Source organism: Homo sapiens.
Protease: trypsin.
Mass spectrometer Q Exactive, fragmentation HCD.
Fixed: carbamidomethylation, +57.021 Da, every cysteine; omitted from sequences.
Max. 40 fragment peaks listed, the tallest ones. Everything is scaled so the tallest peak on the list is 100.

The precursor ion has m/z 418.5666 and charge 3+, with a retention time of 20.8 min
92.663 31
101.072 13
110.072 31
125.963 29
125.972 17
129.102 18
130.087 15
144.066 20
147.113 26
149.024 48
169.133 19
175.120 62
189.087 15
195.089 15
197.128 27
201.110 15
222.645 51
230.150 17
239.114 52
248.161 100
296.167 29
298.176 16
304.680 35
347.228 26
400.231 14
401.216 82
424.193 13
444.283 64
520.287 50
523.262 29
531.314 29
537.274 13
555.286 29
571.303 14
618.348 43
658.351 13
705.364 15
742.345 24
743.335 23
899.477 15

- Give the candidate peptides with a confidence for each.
  VTHQGLSSPVTK
Assignment confidence: 0.99

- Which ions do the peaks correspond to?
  {"101.07": "imm. Q", "110.07": "imm. H", "129.10": "y(1)-H2O", "130.09": "y(1)-NH3", "147.11": "y(1)", "222.65": "y(4)(2+)", "230.15": "y(2)-H2O", "248.16": "y(2)", "298.18": "int(PVT)", "347.23": "y(3)", "424.19": "int(THQG)", "444.28": "y(4)", "523.26": "b(5)", "531.31": "y(5)", "618.35": "y(6)", "705.36": "b(7)-H2O", "899.48": "y(9)-NH3"}

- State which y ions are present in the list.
  y1, y2, y3, y4, y5 and y6.

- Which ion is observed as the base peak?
  m/z 248.161 = y(2); the last 2 residues (TK), charge 1+.

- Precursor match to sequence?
  Theory gives m/z 418.5665; the error is then +0.3 ppm.

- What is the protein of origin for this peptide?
  Immunoglobulin kappa constant (IGKC, P01834), residues 89 to 100; it is shared, with other genes numbering 1.